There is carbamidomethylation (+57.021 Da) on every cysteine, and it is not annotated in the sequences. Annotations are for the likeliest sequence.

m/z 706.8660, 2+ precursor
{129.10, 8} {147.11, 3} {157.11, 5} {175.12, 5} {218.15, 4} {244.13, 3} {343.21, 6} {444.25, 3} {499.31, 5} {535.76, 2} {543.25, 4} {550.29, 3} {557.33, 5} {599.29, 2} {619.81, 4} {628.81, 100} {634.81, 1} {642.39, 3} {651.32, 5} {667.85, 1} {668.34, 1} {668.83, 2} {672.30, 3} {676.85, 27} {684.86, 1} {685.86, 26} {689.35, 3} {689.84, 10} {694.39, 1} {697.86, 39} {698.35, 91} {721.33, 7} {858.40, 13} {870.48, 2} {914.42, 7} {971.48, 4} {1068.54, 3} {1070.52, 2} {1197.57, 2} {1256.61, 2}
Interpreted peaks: 175.12 y1; 343.21 y3; 499.31 y4; 870.48 y7; 1256.61 y10; 628.81 y10++; 543.25 b4; 672.30 b5; 914.42 b7; 1070.52 b8; 535.76 b8++; 619.81 b10++; 157.11 y1-H2O; 697.86 prec-H2O++; 698.35 prec-NH3++
Best hit: REQEELERPAR (confidence 0.99)
Molecular formula: C57H97N21O21 | Theoretical neutral mass: 1411.7168 Da | Precursor mass error: +0.5 ppm | Share of listed intensity explained: 66% | Protein: ATP synthase F(0) complex subunit e, mitochondrial (100120143, A0A7M6UDK3) | Position in protein: 47-57 | Species: Nasonia vitripennis | Precursor neutral mass: 1411.717 Da | Order taken from the database: E2-E4, L6-E7, P9-A10

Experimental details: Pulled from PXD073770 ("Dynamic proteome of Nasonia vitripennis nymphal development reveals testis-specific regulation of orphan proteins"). Sample source (organism): Nasonia vitripennis. Digestion protease: trypsin. The mass spectrometer used for acquisition was Q Exactive HF.